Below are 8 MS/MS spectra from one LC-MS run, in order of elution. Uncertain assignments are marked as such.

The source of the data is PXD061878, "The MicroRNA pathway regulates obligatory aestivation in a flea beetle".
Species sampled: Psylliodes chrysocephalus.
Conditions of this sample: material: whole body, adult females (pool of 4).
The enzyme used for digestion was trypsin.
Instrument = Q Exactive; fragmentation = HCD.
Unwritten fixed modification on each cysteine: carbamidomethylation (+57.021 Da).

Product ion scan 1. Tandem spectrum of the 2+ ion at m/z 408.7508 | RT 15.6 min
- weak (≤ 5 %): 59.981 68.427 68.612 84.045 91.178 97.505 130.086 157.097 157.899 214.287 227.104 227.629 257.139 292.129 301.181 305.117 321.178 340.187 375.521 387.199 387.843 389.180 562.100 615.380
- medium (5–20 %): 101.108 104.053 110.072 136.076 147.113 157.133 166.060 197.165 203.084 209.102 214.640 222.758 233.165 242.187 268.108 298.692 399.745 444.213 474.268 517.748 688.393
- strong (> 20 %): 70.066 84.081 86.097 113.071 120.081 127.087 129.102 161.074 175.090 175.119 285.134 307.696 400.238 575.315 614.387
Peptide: KLTGLER (prob. 0.55); alternatively other (prob. 0.45)
Measured neutral mass: 815.487 Da
Fragment ions: {"84.045": "imm E-18", "84.081": "imm K-17", "86.097": "imm L/I", "101.108": "a1", "175.119": "y1", "242.187": "b2", "399.745": "precursor-18^2+", "400.238": "precursor-17^2+", "474.268": "y4", "575.315": "y5", "688.393": "y6"}

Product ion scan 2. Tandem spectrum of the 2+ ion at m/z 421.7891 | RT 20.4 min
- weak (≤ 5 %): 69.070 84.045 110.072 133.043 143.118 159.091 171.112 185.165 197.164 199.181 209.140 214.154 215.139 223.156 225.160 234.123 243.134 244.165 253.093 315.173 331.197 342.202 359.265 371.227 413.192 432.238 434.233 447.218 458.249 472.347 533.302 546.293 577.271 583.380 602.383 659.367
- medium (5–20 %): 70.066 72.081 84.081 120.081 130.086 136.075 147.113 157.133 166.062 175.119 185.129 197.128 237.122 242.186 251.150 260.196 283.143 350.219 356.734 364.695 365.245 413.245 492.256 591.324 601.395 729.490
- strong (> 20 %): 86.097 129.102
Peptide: IKELVLK (prob. 0.90)
Mods: none
Monoisotopic mass: 841.5637 Da
Backbone bonds with an ion: 6 of 6
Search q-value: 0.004
Protein match: Succinate--CoA ligase [ADP-forming] subunit beta, mitochondrial (PSYICH_LOCUS8601, A0A9P0CZ46)
Protein's organism: Psylliodes chrysocephalus
Measured neutral mass: 841.564 Da
Fragment ions: {"72.081": "imm V", "84.045": "imm E-18", "84.081": "imm K-17", "86.097": "imm L/I", "129.102": "y1-18", "130.086": "y1-17", "147.113": "y1", "225.160": "b2-17", "242.186": "b2", "260.196": "y2", "342.202": "internal ELV", "356.734": "y6-17^2+", "359.265": "y3", "365.245": "y6^2+", "371.227": "b3", "472.347": "y4", "583.380": "b5", "601.395": "y5", "729.490": "y6"}

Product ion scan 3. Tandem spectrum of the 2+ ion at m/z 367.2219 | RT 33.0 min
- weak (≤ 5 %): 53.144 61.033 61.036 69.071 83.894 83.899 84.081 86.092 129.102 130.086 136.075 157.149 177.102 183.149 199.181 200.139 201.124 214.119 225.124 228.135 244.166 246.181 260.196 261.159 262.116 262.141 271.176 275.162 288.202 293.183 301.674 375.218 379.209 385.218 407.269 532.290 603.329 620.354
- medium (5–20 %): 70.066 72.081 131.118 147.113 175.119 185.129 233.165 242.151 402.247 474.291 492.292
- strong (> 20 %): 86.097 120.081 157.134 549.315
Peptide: no peptide assigned
Measured neutral mass: 732.429 Da

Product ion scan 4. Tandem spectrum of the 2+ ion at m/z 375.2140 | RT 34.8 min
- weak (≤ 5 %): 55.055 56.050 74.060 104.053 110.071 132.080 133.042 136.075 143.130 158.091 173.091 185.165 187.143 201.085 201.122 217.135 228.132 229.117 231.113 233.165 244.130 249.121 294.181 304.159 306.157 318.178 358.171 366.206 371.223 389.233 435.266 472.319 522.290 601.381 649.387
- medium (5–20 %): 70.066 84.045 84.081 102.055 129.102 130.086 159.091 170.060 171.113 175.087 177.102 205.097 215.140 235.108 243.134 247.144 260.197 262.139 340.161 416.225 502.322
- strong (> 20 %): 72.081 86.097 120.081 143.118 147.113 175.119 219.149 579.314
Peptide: GLGFLDK (prob. 0.35); alternatively other (prob. 0.65)
Measured neutral mass: 748.413 Da
Fragment ions: {"84.081": "imm K-17", "86.097": "imm L/I", "120.081": "imm F", "129.102": "y1-18", "130.086": "y1-17", "143.118": "a2", "147.113": "y1", "171.113": "b2", "177.102": "internal GF-28", "201.122": "internal LD-28", "205.097": "internal GF", "228.132": "b3", "229.117": "internal LD", "244.130": "y2-18", "262.139": "y2", "366.206": "precursor-18^2+", "522.290": "y4", "579.314": "y5"}

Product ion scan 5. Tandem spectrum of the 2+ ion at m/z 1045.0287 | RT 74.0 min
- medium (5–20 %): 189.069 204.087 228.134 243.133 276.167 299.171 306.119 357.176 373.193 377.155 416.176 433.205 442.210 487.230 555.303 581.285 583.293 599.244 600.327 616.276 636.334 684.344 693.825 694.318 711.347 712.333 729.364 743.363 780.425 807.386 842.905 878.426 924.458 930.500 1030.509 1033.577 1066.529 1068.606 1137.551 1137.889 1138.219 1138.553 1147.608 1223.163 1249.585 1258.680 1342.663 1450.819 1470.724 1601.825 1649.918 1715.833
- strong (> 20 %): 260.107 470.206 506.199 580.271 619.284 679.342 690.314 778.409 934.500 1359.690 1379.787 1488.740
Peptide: no reliable match
Measured neutral mass: 2088.043 Da

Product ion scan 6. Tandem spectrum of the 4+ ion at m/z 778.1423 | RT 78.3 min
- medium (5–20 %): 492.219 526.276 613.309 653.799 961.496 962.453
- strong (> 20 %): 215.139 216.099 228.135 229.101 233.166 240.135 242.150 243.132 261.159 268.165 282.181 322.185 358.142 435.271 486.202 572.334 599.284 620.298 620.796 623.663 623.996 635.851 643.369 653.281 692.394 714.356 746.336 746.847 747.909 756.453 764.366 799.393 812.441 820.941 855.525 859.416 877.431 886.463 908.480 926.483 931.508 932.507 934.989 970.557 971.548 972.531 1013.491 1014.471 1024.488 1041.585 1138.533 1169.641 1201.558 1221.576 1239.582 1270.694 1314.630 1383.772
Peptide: not identified
Measured neutral mass: 3108.540 Da

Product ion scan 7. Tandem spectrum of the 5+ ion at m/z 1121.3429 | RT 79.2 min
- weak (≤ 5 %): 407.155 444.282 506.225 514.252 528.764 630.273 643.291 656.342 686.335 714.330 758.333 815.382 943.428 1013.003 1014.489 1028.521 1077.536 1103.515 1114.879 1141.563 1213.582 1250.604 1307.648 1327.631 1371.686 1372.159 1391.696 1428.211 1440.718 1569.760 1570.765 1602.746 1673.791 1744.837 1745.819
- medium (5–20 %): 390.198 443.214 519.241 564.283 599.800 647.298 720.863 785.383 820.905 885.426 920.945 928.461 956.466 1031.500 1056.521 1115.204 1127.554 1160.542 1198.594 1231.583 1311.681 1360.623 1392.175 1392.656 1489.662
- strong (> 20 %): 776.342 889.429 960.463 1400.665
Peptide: none found
Measured neutral mass: 5601.678 Da

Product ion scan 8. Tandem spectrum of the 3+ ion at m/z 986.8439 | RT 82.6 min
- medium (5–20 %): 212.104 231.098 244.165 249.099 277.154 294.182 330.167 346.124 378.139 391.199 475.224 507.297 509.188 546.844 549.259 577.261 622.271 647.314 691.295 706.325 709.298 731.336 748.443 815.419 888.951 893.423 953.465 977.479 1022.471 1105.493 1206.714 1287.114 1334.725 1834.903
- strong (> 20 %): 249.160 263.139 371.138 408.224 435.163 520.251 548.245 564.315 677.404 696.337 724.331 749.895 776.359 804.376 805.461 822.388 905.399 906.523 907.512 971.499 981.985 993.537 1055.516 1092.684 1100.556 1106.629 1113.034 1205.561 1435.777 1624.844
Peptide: unassigned
Measured neutral mass: 2957.510 Da
Part of the spectrum fits: LYSEESIAETLSAQTEVLSTGALGVNFK/3 at m/z 986.50, with b2 277.154, y2 294.182, y3 408.224, y5 564.315, b5 622.271, y8 805.461, b7 822.388, b8 893.423, y10 993.537, b9 1022.471, y13 1334.725, y14 1435.777